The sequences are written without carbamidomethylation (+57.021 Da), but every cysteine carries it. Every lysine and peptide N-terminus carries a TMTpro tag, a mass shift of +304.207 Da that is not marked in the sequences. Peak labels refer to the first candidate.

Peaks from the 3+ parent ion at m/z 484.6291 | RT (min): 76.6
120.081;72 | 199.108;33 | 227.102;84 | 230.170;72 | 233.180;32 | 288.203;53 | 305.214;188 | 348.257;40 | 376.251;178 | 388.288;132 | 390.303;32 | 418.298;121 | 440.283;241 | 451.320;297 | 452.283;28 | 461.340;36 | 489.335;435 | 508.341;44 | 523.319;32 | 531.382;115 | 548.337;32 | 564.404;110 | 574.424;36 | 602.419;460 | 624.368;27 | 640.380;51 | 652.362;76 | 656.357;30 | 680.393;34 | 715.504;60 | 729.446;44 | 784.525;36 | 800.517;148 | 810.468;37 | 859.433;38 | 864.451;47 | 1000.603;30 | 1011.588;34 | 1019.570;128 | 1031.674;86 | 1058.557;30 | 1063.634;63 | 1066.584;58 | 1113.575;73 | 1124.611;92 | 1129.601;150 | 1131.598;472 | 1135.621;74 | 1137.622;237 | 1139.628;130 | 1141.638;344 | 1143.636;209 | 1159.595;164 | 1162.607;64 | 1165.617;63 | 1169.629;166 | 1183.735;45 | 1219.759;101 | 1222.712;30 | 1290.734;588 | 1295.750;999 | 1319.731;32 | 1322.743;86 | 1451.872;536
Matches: no reliable match
Precursor neutral mass: 1450.865 Da

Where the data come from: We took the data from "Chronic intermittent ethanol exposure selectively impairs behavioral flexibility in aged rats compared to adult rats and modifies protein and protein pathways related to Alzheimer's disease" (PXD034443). Sample from Rattus norvegicus. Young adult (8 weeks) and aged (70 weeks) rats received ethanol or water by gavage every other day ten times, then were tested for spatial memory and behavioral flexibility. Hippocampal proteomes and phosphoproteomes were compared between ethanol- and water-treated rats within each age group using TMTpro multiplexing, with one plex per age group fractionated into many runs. Sample details: material: hippocampus; time: young adult (8 weeks old at start); tmt mix: ethanol gavage and water gavage rats; fraction: 14. Enzymatic digestion was performed using trypsin. The instrument used was Q Exactive HF.